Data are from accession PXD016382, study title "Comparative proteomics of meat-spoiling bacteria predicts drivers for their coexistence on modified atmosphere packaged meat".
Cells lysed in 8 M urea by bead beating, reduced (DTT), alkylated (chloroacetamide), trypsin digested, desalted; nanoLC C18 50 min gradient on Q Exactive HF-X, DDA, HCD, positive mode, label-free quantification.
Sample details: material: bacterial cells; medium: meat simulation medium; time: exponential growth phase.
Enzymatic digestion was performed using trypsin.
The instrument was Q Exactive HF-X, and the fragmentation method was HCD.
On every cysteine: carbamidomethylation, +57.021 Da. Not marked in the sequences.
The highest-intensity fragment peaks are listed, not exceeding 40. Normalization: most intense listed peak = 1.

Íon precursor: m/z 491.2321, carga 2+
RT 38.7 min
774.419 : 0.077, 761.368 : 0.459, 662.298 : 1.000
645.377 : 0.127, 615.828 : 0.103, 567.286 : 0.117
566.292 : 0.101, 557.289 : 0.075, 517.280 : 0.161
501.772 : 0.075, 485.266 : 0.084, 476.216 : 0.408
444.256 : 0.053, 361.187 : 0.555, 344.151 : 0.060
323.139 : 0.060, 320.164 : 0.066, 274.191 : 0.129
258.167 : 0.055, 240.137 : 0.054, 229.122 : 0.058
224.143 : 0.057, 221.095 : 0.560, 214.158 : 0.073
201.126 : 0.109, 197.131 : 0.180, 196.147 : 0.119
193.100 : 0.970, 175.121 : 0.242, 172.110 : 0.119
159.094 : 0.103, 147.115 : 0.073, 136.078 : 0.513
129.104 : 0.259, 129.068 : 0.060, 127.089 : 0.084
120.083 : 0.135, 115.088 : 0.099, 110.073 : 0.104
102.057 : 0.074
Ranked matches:
1. GYVWDGER	secure
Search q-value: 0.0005
Peak assignments:
102.057	imm(E)
136.078	imm(Y)
159.094	imm(W)
175.121	y(1)
193.100	a(2)
221.095	b(2)
320.164	b(3)
323.139	y(5)-NH3++
361.187	y(3)
476.216	y(4)
662.298	y(5)
761.368	y(6)